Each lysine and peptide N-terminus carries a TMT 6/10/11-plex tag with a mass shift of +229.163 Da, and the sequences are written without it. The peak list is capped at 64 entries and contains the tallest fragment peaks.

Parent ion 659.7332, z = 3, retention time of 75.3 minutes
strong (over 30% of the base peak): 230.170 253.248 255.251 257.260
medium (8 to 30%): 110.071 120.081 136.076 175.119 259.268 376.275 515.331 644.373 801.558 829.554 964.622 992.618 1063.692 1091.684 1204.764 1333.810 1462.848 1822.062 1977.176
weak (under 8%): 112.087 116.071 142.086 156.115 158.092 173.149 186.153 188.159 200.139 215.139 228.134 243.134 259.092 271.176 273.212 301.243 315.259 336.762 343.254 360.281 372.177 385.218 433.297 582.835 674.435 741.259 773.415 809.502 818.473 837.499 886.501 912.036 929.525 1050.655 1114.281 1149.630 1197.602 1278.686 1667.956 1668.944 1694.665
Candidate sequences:
- LKEYVLEELNIR (confidence 99%)
Calculated monoisotopic mass: 1976.1712 Da
Mass error: +3.3 ppm
Matched intensity: 46%
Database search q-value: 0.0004
Source protein: isoleucine--tRNA ligase (KIW84_073892, A0A9D4VQP5)
Location: 892-903
Residues whose order the peaks leave open: K2-E3, L9-I11
Identified fragments: 175.119 (y1), 515.331 (y4), 644.373 (y5), 773.415 (y6), 886.501 (y7), 343.254 (b1), 829.554 (b3), 992.618 (b4), 1091.684 (b5), 1204.764 (b6), 1333.810 (b7), 1462.848 (b8), 158.092 (y1-NH3), 271.176 (y2-NH3), 385.218 (y3-NH3), 315.259 (a1), 801.558 (a3), 964.622 (a4), 1063.692 (a5), 1977.176 (prec), 372.177 (int. LEE), 112.087 (Imm-R-NH3), 136.076 (Imm-Y), 230.170 (cleaved tag)

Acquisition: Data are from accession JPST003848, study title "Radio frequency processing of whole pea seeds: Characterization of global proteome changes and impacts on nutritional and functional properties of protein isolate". The specimen is from Lathyrus oleraceus subsp. oleraceus. The sample: material: seed protein isolate. The digestion used trypsin. These spectra were measured on Q Exactive.